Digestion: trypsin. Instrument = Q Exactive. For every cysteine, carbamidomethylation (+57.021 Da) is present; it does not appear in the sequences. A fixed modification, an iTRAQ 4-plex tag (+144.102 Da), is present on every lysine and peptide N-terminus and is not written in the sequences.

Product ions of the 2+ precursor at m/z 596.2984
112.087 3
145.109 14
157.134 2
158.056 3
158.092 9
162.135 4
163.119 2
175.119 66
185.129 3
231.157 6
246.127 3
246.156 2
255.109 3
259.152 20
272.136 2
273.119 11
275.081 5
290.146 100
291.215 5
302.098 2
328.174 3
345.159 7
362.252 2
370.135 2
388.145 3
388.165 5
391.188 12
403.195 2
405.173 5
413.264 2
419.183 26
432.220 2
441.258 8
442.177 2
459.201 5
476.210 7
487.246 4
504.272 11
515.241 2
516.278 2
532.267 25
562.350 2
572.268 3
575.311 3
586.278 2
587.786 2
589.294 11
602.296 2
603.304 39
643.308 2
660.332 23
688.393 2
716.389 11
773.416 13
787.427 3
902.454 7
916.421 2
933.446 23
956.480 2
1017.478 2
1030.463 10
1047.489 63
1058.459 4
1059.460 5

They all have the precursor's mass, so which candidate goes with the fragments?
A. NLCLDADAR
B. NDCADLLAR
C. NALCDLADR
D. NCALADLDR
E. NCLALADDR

Option E: NCLALADDR. Looking at matched b and y ions, we get 8 for A, 5 for B, 8 for C, 10 for D and 16 for E.

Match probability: 0.99
Marked peaks:
175.119,y1
290.146,y2
405.173,y3
476.210,y4
589.294,y5
660.332,y6
773.416,y7
933.446,y8
259.152,b1
419.183,b2
532.267,b3
603.304,b4
716.389,b5
787.427,b6
902.454,b7
1017.478,b8
158.092,y1-NH3
272.136,y2-H2O
273.119,y2-NH3
388.145,y3-NH3
572.268,y5-NH3
643.308,y6-NH3
916.421,y8-NH3
515.241,b3-NH3
586.278,b4-NH3
231.157,a1
391.188,a2
504.272,a3
575.311,a4
688.393,a5
587.786,precursor-NH3 2+
157.134,int. LA-CO
185.129,int. LA
302.098,int. ADD
345.159,int. CLA
112.087,imm R-NH3
145.109,whole tag